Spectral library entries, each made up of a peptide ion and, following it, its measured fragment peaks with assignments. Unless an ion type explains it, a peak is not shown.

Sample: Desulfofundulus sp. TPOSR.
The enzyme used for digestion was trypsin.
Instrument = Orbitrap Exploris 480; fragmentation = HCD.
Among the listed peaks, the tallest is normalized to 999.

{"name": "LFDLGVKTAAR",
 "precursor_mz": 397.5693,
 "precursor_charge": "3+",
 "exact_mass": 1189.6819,
 "mz": [815.51, 702.43, 645.41, 546.34, 539.31, 465.77, 457.25, 433.21, 418.24, 408.26, 351.72, 317.19, 286.14, 273.67, 246.16, 233.17, 175.12, 158.09, 120.08, 112.09],
 "i": [171, 558, 140, 626, 999, 728, 105, 87, 511, 644, 235, 70, 137, 141, 60, 297, 324, 69, 659, 48],
 "assignment": ["y8+", "y7+", "y6+", "y5+", "y10++", "y9++", "y9-NH3++", "int(FDLG)", "y4+", "y8++", "y7++", "y3+", "int(DLG)", "y5++", "y2+", "a2+", "y1+", "y1-NH3+", "imm. F", "imm. R-NH3"]}
Estimated confidence: 0.99

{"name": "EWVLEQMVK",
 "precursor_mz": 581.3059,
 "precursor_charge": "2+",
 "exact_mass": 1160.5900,
 "mz": [846.48, 747.41, 634.32, 505.29, 488.25, 397.19, 389.15, 377.22, 316.13, 298.12, 288.14, 147.11, 130.09, 129.10],
 "i": [708, 999, 832, 166, 126, 243, 112, 138, 240, 384, 317, 152, 175, 249],
 "assignment": ["y7+", "y6+", "y5+", "y4+", "y4-NH3+", "b3-H2O+", "int(EQM)", "y3+", "b2+", "b2-H2O+", "a2+", "y1+", "y1-NH3+", "y1-H2O+"]}
Estimated confidence: 0.99

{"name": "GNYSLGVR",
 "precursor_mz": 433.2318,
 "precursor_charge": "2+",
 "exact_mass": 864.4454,
 "mz": [694.39, 677.37, 676.38, 531.33, 513.32, 444.29, 427.27, 422.17, 405.14, 404.16, 347.70, 335.14, 331.21, 318.11, 317.13, 314.18, 307.14, 278.11, 274.19, 258.15, 257.16, 251.10, 250.12, 233.09, 223.11, 222.65, 175.12, 172.07, 158.09, 155.05, 144.08, 136.08, 112.09],
 "i": [624, 24, 36, 999, 40, 646, 28, 17, 88, 19, 17, 40, 500, 54, 12, 49, 26, 16, 34, 14, 12, 37, 30, 39, 47, 13, 140, 378, 31, 150, 41, 700, 16],
 "assignment": ["y6+", "y6-NH3+", "y6-H2O+", "y5+", "y5-H2O+", "y4+", "y4-NH3+", "b4+", "b4-NH3+", "b4-H2O+", "y6++", "b3+", "y3+", "b3-NH3+", "b3-H2O+", "y3-NH3+", "a3+", "int(NY)", "y2+", "int(SLG)", "y2-NH3+", "int(YS)", "int(NY-CO)", "int(YS-H2O)", "int(YS-CO)", "y4++", "y1+", "b2+", "y1-NH3+", "b2-NH3+", "a2+", "imm. Y", "imm. R-NH3"]}
Estimated confidence: 0.99